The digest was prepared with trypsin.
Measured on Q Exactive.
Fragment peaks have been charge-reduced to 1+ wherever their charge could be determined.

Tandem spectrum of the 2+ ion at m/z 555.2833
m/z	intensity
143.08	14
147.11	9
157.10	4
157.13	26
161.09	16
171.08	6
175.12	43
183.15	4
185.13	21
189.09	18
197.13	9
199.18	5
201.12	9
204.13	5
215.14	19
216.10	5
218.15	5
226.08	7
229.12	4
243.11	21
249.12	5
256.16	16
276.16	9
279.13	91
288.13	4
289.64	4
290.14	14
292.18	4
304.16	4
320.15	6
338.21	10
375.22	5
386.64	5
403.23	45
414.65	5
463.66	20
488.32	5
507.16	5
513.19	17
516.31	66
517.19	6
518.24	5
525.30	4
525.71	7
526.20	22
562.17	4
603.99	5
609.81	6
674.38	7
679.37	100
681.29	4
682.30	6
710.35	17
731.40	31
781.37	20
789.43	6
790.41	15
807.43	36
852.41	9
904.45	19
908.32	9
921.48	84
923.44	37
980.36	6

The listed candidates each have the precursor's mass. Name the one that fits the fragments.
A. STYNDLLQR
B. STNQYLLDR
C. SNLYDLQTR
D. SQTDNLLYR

Candidate B.

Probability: 99%
Labelled peaks:
- 175.12: y1
- 290.14: y2
- 403.23: y3
- 516.31: y4
- 679.37: y5
- 807.43: y6
- 921.48: y7
- 189.09: b2
- 790.41: y6-NH3
- 904.45: y7-NH3
- 171.08: b2-H2O
- 161.09: a2
- 201.12: internal LD-CO
- 216.10: internal TN
- 229.12: internal LD
- 243.11: internal NQ